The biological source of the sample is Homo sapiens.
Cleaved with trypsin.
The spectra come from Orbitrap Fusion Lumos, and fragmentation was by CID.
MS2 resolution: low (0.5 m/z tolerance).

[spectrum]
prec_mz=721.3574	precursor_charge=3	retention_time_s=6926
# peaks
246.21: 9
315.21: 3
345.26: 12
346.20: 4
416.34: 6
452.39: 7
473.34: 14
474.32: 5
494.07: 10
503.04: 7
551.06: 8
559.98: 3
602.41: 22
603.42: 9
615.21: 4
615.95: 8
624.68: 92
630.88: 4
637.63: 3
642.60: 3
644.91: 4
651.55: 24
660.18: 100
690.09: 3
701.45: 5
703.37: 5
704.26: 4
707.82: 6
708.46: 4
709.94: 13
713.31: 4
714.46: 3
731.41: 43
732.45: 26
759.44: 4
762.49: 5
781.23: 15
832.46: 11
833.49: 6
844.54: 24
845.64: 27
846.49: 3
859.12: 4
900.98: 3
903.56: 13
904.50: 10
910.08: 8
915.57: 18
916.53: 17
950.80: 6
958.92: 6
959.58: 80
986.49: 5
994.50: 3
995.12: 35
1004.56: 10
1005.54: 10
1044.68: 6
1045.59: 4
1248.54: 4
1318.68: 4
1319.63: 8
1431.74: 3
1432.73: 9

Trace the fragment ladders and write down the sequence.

Since the precursor at m/z 721.3574 has charge 3+, its neutral mass is 2161.050 Da.

y-ion ladder, read starting at the C-terminus, from H2O plus a proton (19.018):
y2 246.21: +227.19 = a gap consistent with A + R, or L/I + N, or Q + V
y3 345.26: +99.05 = V
y4 473.34: +128.08 = Q
y5 602.41: +129.07 = E
y6 731.41: +129.00 = E
y7 844.54: +113.13 = L/I
y8 915.57: +71.03 = A
y9 1044.68: +129.11 = E
Final y -> MH+: 1117.38 = an open gap

Series: b; read from: N-terminus; start: a proton (1.007):
b? 703.37: +702.36 = an open gap
b? 832.46: +129.09 = E
b? 903.56: +71.10 = A
b? 1004.56: +101.00 = T
b? 1318.68: +314.12 = a gap consistent with Q + W
b? 1431.74: +113.06 = L/I

Across the two ladders, b 1004.56 to the complement of y 1044.68: 113.82 = N

Reading, N- to C-terminus: [702.36]EATNEALEEQV[227.19] (unresolved stretches are given as masses). Leu and Ile weigh the same, so both are written L.

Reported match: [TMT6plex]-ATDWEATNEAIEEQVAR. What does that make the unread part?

- [TMT6plex]-ATDW: calculated 702.354, observed 702.36
- AR: calculated 227.138, observed 227.19
Calculated mass 2161.049 Da; observed 2161.050 Da.

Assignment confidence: 99%
Ions assigned: 660.18 -> b(10)(2+) | 624.68 -> b(9)(2+) | 731.41 -> y(6) | 845.64 -> b(13)(2+) | 732.45 -> y(6) 13C | 844.54 -> y(7) | 602.41 -> y(5) | 915.57 -> y(8) | 781.23 -> b(12)(2+) | 473.34 -> y(4) | 903.56 -> b(6) | 345.26 -> y(3) | 832.46 -> b(5) | 1004.56 -> b(7) | 246.21 -> y(2) | 603.42 -> y(5) 13C | 551.06 -> b(8)-18(2+) | 833.49 -> b(5) 13C | 958.92 -> b(15)(2+) | 1044.68 -> y(9) | 703.37 -> b(4) | 474.32 -> y(4) 13C | 986.49 -> b(7)-18 | 1045.59 -> y(9) 13C | 1318.68 -> b(10) | 1431.74 -> b(11) | 994.50 -> b(16)(2+) | 559.98 -> b(8)(2+)